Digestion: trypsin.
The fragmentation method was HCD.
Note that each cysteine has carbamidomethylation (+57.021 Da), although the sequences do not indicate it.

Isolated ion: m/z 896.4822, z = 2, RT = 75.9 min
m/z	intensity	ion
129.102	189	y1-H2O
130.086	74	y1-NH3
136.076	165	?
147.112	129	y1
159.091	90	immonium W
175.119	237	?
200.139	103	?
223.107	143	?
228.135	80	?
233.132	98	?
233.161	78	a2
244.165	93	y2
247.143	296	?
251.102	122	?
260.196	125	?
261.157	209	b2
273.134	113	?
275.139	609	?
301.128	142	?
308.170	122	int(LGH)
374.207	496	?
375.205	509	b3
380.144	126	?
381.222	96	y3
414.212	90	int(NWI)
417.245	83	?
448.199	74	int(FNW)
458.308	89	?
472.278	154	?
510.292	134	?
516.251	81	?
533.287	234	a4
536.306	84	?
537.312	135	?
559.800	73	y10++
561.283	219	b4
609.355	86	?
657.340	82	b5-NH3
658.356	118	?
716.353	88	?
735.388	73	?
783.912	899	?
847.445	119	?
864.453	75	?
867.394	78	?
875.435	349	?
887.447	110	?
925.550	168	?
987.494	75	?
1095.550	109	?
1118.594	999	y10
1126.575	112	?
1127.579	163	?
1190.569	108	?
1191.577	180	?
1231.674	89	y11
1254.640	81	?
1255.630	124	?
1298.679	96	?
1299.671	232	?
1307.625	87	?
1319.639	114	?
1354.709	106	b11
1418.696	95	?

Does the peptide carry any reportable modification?
No, nothing to report.

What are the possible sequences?
LFNWIPQNDLLGHPK
Chance of being right: 0.99

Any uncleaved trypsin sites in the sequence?
There are none.

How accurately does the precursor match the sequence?
Calculation gives m/z 896.4807, hence an error of +1.7 ppm.

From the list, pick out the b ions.
b2, b3, b4 and b11.